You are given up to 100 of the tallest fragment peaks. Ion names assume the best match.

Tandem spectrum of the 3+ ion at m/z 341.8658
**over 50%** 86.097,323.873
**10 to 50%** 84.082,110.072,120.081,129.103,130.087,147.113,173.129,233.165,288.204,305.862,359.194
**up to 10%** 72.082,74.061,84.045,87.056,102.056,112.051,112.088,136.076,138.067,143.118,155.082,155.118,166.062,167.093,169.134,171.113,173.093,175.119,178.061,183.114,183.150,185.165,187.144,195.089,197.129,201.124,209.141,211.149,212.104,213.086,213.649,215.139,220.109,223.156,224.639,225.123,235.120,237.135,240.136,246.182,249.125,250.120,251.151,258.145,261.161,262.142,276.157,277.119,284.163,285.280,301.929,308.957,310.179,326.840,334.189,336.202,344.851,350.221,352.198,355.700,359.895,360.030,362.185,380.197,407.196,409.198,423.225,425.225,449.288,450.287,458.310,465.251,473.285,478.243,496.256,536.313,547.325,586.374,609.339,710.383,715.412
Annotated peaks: 147.113 (y1 +K); 74.061 (y1(2+)); 262.142 (y2 +D); 359.194 (y3 +P); 496.256 (y4 +H); 609.339 (y5 +L); 710.383 (y6 +T); 355.700 (y6(2+)); 201.124 (b2 +LS); 129.103 (y1-H2O); 130.087 (y1-NH3); 478.243 (y4-H2O); 183.114 (b2-H2O); 173.129 (a2); 334.189 (internal TLH-H2O); 352.198 (internal TLH); 84.082 (immonium K-NH3); 86.097 (immonium L/I); 110.072 (immonium H)
Top hit: LSLTLHPDK [very strong, 99%]
Elemental formula: C46H78N12O14
Precursor mass error: -0.5 ppm
Backbone bonds with an ion: 7 of 8
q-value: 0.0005

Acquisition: In terms of species, the sample is from Homo sapiens. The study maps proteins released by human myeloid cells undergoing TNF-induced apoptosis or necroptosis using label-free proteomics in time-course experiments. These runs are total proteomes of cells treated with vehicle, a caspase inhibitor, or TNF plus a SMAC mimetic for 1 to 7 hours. Sample conditions: treatment: vehicle (DMSO); time: 7 h; method: label-free. The digestion used trypsin. Spectra were acquired by HCD fragmentation.